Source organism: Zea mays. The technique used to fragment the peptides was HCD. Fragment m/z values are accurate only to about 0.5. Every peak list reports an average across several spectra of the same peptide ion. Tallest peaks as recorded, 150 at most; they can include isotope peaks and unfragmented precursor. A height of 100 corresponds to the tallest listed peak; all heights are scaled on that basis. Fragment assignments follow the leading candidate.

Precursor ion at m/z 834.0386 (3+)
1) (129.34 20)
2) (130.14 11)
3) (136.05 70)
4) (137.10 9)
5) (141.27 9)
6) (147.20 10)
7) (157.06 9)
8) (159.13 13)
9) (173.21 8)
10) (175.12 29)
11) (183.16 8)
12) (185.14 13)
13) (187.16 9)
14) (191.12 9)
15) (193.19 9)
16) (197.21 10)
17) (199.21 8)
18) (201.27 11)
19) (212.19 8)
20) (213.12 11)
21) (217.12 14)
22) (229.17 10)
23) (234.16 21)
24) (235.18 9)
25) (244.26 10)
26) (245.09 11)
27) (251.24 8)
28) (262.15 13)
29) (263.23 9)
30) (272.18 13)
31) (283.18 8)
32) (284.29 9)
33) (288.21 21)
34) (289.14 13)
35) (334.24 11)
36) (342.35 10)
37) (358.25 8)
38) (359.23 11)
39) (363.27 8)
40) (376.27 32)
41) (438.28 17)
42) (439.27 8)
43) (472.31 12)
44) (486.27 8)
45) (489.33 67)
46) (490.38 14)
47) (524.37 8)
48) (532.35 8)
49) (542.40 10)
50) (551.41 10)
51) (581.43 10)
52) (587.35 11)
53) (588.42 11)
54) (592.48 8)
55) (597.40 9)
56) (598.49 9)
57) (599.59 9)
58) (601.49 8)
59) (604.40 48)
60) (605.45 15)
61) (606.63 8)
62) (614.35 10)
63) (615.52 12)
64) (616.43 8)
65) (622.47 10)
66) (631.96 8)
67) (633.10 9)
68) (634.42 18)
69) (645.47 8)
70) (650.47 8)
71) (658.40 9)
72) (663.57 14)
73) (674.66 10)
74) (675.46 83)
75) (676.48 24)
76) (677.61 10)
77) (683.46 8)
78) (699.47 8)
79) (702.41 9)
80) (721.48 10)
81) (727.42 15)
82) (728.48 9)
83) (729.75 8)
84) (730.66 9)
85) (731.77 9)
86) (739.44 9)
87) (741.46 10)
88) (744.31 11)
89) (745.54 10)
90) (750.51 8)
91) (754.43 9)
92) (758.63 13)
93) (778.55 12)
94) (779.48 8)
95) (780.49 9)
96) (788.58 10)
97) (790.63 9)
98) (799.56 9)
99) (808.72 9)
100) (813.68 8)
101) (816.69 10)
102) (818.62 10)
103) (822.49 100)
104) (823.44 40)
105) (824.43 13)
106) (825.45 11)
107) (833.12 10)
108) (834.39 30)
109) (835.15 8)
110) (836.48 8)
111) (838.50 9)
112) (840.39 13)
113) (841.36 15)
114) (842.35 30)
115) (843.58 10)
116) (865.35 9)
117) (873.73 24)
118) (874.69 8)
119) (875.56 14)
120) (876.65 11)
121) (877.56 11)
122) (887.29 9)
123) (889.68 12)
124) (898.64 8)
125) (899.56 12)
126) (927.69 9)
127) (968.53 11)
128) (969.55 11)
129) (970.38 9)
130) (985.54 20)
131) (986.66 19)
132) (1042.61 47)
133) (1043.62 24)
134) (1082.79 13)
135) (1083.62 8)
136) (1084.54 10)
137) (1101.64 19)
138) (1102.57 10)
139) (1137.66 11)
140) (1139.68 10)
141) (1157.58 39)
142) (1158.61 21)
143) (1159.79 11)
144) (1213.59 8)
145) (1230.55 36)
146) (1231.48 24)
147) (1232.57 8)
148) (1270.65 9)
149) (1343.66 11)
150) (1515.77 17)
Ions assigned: y_7 (822.49), y_6 (675.46), immonium Y (136.05), y_4 (489.33), y_5 (604.40), y_9 (1042.61), y_7 isotope (823.44), y_10 (1157.58), b_11 (1230.55), y_3 (376.27), b_7 (842.35), y_1 (175.12), y_9 isotope (1043.62), y_6 isotope (676.48), b_11 isotope (1231.48), a_2 (234.16), y_10 isotope (1158.61), y_8 (985.54), b_14 (1515.77), b_6 (727.42), y_5 isotope (605.45), y_4 isotope (490.38), b_14++ (758.63), b_2 (262.15), y_2-NH3 (272.18), b_8 (899.56), y_4-NH3 (472.31), y_5-NH3 (587.35), y_3-NH3 (359.23), b_12 (1343.66), b_9-H2O or y_8-NH3 (968.53), b_5 (614.35), b_10++ (551.41), b_10-NH3 (1084.54), b_6 isotope (728.48), y_6-NH3 (658.40), y_11 (1270.65), y_3-H2O (358.25), b_3 (363.27), b_13++ (729.75)
Sequence: NFTNHLDGSDELDGYFADISNR
Reliability: high, 99%
Theoretical neutral mass: 2499.0939 Da | Intensity explained: 46% | Order taken from the database: N1-F2, N4-H5, S9-D10, S20-N21